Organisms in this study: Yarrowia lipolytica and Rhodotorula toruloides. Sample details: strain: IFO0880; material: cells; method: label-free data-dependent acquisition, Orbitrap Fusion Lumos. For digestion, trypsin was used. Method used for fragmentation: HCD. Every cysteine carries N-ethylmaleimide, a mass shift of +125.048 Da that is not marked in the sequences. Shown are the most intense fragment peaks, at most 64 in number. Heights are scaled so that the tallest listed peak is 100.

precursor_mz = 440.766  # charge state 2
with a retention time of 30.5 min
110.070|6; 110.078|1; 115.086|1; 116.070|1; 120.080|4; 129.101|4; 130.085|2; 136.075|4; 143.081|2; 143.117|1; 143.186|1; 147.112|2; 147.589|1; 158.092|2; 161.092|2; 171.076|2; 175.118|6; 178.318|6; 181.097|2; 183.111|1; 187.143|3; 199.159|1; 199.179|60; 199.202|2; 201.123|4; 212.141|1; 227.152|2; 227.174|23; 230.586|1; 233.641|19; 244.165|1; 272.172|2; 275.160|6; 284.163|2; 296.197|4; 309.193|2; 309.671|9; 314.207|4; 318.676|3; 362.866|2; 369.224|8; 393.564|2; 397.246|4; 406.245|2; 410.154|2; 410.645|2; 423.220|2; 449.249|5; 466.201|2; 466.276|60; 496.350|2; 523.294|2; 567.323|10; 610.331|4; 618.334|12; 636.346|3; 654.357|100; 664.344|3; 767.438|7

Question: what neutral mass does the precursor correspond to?
Applying (m/z − 1.00728) × 2 yields 879.517 Da.

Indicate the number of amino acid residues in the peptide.
Residues: 8.

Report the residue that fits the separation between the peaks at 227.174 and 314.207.
A difference of 87.033 is observed; it matches serine (S), residue mass 87.032.

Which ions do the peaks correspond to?
175.118 y1, 272.172 y2, 369.224 y3, 466.276 y4, 233.641 y4²⁺, 567.323 y5, 284.163 y5²⁺, 654.357 y6, 767.438 y7, 227.174 b2, 314.207 b3, 158.092 y1-NH3, 449.249 y4-NH3, 275.160 y5-H2O²⁺, 636.346 y6-H2O, 318.676 y6-H2O²⁺, 296.197 b3-H2O, 397.246 b4-H2O, 199.179 a2, 183.111 internal LS-H2O, 201.123 internal LS

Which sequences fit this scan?
LLSTPPPR
Conf.: almost certain
Next best: nothing close

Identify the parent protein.
Fusaric acid resistance-like protein (Rt10032_c28g6850, A0A511KR58, Rhodotorula toruloides), residues 390 to 397 (shared; other genes: 3).